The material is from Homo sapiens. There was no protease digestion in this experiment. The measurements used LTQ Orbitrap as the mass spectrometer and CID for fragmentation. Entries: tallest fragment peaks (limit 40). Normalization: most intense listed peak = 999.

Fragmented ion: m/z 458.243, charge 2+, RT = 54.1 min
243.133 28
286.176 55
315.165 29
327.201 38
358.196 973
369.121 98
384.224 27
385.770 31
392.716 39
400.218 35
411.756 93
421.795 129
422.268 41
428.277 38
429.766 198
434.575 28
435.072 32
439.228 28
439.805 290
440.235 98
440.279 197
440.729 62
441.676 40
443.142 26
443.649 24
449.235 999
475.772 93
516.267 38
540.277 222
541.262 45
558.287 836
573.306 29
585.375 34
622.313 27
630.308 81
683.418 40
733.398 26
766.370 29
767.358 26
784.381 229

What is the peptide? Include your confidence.
IATNGTPEL, 0.98

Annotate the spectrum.
243.133 (y2-H2O) | 286.176 (b3) | 358.196 (y3) | 400.218 (b4) | 439.228 (b5-H2O) | 449.235 (parent-H2O++) | 516.267 (y5) | 540.277 (b6-H2O) | 541.262 (b6-NH3) | 558.287 (b6) | 630.308 (y6) | 766.370 (b8-H2O) | 767.358 (b8-NH3) | 784.381 (b8)

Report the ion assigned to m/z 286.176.
Identity of m/z 286.176: b3 - the first 3 residues (IAT), charge 1+.